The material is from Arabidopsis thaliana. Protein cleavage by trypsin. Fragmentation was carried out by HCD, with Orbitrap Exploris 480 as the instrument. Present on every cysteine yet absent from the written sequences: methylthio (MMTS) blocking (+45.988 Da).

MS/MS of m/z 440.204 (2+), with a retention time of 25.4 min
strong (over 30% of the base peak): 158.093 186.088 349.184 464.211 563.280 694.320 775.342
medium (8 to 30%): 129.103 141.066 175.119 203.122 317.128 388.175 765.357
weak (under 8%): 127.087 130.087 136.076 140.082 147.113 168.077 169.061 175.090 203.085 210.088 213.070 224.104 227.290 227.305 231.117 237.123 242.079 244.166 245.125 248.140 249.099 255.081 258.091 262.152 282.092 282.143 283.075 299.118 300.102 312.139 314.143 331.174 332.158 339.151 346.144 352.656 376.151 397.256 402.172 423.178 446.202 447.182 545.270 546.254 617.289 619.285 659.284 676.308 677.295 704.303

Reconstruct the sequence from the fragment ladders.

For precursor m/z 440.204 and charge 2+: neutral mass 878.393 Da.

In the y series, reading runs from the C-terminus and begins at water plus a proton (19.018):
y1 175.119: +156.101 = R
y2 262.152: +87.033 = S
y3 349.184: +87.032 = S
y4 464.211: +115.027 = D
y5 563.280: +99.069 = V
y6 694.320: +131.040 = M
y7 765.357: +71.037 = A
Final y -> MH+: 114.04 = N

In the b series, reading runs from the N-terminus and begins at a proton (1.007):
b2 186.088: +185.081 = a gap, perhaps A + N, or G + Q
b3 317.128: +131.040 = M

The peptide comes out as NAMVDSSR, calculated mass 878.392 Da.

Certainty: 99%
Interpreted peaks:
| m/z | ion |
|---|---|
| 175.12 | y1 |
| 262.15 | y2 |
| 349.18 | y3 |
| 464.21 | y4 |
| 563.28 | y5 |
| 282.14 | y5++ |
| 694.32 | y6 |
| 765.36 | y7 |
| 186.09 | b2 |
| 317.13 | b3 |
| 245.13 | y2-NH3 |
| 331.17 | y3-H2O |
| 332.16 | y3-NH3 |
| 446.20 | y4-H2O |
| 447.18 | y4-NH3 |
| 545.27 | y5-H2O |
| 546.25 | y5-NH3 |
| 676.31 | y6-H2O |
| 677.30 | y6-NH3 |
| 339.15 | y6-NH3++ |
| 168.08 | b2-H2O |
| 169.06 | b2-NH3 |
| 299.12 | b3-H2O |
| 300.10 | b3-NH3 |
| 158.09 | a2 |
| 175.09 | int. AM-CO |
| 203.09 | int. AM |
| 203.12 | int. MV-CO |
| 231.12 | int. MV |
| 346.14 | int. MVD |